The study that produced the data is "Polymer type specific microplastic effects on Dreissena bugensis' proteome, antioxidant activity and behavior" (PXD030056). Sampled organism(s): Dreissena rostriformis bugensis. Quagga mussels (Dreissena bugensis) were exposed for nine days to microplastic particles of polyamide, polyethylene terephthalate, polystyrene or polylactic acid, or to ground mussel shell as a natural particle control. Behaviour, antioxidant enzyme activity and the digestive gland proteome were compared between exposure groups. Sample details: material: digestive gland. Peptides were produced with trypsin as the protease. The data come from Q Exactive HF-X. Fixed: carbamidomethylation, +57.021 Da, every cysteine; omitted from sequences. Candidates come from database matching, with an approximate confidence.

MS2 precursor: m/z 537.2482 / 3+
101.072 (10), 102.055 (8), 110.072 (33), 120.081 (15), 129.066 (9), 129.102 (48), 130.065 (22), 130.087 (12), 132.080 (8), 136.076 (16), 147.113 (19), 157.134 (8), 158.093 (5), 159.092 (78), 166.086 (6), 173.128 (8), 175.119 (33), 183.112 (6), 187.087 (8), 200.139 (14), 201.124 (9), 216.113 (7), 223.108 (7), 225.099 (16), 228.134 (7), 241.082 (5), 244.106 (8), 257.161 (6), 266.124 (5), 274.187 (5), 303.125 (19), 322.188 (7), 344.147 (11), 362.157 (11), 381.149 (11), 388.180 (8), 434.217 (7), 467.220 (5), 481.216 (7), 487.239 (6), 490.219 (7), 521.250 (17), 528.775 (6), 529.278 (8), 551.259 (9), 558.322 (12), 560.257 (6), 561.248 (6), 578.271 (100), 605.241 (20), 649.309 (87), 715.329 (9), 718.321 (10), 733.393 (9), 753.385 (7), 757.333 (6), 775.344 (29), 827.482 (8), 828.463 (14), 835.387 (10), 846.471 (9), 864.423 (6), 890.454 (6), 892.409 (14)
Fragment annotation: imm Q at 101.072; imm H at 110.072; int(AG) at 129.066; y1-NH3 at 158.093; imm W at 159.092; y1 at 175.119; int(GW-CO) at 216.113; b2 at 225.099; int(GW) at 244.106; y2-NH3 at 257.161; int(HQ) at 266.124; y2 at 274.187; b5²⁺ at 303.125; b3-H2O at 344.147; b3 at 362.157; int(HQD) at 381.149; b7²⁺ at 388.180; y3 at 434.217; b8²⁺ at 481.216; b4 at 490.219; y4 at 521.250; y5-H2O at 560.257; y5-NH3 at 561.248; y5 at 578.271; b5 at 605.241; y6 at 649.309; b6 at 718.321; b7-H2O at 757.333; b7 at 775.344; y7 at 835.387; y8 at 892.409
Possible identities:
- SHHQDLGWAGSCVR (confidence 99%)
Modifications: only the fixed ones
Elemental formula: C67H100N24O21S
Precursor mass error: +0.8 ppm
Matched intensity: 63%
Bonds covered: 12 of 13
From protein: Collagen IV NC1 domain-containing protein (DPMN_136098, A0A9D4G366)
Residues: 1318-1331
Measured neutral mass: 1608.723 Da